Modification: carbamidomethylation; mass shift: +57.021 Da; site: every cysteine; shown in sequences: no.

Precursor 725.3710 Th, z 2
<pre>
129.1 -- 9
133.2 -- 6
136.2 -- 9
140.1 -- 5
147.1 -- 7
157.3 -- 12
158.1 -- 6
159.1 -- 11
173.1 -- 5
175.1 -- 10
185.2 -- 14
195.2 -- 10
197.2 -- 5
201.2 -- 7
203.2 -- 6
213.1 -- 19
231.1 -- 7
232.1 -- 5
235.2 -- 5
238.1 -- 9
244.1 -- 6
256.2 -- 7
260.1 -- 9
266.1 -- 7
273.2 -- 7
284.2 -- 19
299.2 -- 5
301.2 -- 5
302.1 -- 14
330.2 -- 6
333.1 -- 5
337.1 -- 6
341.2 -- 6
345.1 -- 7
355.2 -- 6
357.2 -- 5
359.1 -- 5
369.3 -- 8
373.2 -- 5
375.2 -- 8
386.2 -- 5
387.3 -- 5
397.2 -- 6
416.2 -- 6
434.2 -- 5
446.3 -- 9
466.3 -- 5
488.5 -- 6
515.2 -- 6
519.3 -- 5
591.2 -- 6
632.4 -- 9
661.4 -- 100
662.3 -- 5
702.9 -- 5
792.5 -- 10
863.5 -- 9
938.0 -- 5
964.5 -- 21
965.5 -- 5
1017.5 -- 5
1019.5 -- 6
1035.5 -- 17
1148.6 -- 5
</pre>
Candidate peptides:
1. ETALATACWSVLK (confident)
Modified residues: only the fixed ones
Molecular formula: C64H104N16O20S
Cleavages seen: 11 of 12
Protein match: Mitoguardin 2 (MIGA2, Q7L4E1)
Observed mass: 1448.727 Da
Residues the ladder does not order: E1-T2
Marked peaks: y1-H2O = 129.1; y1 = 147.1; W immonium = 159.1; a2 = 203.2; b2-H2O = 213.1; b2 = 231.1; y2 = 260.1; b3-H2O = 284.2; b3 = 302.1; y3-H2O = 341.2; y3 = 359.1; b4-H2O = 397.2; y4 = 446.3; y5 = 632.4; y6 = 792.5; y7 = 863.5; y8 = 964.5; y8 13C = 965.5; y9-H2O = 1017.5; y9 = 1035.5; y10 = 1148.6

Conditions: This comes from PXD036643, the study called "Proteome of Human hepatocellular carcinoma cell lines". The sample originates from Homo sapiens. Experimental condition: run type: fraction series; strain: HCCLM3; material: cultured cells; health: hepatocellular carcinoma; medium: DMEM with 10% fetal bovine serum; extract: whole-cell lysate tryptic peptides, high-pH reversed-phase fractionated; fraction: 5. The sample was digested using trypsin. Instrument = Q Exactive HF; fragmentation = HCD. Low-resolution MS/MS; allow 0.5 m/z on fragment masses.